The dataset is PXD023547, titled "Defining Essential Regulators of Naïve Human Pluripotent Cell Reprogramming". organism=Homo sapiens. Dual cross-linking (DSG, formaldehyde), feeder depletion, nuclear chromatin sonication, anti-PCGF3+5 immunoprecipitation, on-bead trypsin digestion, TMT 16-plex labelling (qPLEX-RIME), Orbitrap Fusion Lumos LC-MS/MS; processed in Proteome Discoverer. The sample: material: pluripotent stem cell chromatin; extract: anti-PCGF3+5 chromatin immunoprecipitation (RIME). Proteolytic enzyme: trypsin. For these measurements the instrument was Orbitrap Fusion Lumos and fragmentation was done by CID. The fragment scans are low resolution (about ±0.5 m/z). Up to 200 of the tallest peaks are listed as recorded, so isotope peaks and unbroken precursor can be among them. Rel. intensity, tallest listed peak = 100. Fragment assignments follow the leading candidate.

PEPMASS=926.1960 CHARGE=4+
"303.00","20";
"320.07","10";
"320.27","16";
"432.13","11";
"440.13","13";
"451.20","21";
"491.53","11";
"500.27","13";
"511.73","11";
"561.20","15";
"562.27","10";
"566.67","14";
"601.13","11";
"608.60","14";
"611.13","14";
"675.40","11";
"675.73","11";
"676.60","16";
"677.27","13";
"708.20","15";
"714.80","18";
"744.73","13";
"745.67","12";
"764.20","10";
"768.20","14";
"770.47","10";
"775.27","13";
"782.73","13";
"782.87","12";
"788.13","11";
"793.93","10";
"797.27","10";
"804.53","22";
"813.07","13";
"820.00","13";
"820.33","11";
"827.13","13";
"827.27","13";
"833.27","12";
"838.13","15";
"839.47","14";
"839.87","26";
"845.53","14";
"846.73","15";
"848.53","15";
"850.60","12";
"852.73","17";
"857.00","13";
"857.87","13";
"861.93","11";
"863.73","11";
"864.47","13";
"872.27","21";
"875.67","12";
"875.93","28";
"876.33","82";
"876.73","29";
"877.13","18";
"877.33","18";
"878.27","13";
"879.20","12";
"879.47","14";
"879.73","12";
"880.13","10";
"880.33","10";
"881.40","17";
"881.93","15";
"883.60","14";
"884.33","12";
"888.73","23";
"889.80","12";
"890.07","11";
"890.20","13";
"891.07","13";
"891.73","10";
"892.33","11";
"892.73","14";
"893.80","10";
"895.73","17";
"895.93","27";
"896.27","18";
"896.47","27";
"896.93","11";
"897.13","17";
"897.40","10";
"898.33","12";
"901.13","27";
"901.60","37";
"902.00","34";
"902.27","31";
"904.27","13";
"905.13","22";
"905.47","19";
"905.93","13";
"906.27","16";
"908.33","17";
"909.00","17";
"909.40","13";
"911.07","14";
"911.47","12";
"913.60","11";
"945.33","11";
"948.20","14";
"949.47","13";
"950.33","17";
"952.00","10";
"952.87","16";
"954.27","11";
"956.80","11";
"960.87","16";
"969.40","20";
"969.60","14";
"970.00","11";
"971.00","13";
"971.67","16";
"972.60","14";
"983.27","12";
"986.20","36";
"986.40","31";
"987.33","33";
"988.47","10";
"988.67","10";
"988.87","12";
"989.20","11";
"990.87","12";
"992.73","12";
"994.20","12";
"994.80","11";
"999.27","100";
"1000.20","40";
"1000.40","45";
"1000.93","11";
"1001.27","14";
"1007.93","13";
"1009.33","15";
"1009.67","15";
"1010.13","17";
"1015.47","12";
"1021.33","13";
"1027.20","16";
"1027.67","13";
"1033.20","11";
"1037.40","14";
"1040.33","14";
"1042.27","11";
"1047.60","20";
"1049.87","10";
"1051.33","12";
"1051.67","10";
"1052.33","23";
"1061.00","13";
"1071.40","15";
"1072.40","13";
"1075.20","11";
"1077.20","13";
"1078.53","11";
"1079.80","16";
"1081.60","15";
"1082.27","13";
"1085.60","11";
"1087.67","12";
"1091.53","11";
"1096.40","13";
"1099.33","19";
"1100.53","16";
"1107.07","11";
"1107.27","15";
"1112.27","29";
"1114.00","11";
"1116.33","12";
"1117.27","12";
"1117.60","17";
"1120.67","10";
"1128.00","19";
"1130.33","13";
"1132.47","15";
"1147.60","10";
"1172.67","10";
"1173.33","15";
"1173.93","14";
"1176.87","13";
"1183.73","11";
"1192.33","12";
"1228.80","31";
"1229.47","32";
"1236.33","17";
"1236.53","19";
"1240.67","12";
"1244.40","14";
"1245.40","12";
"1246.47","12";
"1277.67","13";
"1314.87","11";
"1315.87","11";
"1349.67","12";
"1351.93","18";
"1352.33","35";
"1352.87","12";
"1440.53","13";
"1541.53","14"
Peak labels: 303.00 is y2 +QR | 432.13 is y3 +E | 561.20 is y4 +E | 788.13 is y6 +LN | 902.27 is y7 +N | 999.27 is y8 +P | 1130.33 is y9 +M | 1244.40 is y10 +N | 881.93 is y14 2+ | 990.87 is y16 2+ +AF | 1240.67 is y20 2+ | 1229.47 is b17 2+ | 1352.33 is b19 2+ +NM | 1000.20 is y8 isotope | 1245.40 is y10 isotope
Possible sequences:
#1 (+304.21)-ADNNFNK(+114.04)EQQNAFYEILNMPNLNEEQR: probable
Modifications: a TMTpro tag on the N-terminus and a diglycine remnant of ubiquitin on K7
Molecular formula: C152[13C]7H242N44[15N]2O54S
Theoretical neutral mass: 3700.7501 Da
Cleavages seen: 11 of 26
Protein: Immunoglobulin G-binding protein A (spa, P38507)
Measured neutral mass: 3700.755 Da
Residues whose order the peaks leave open: A1-K7, E8-N11, A12-F13, Y14-L17, L22-N23, Q26-R27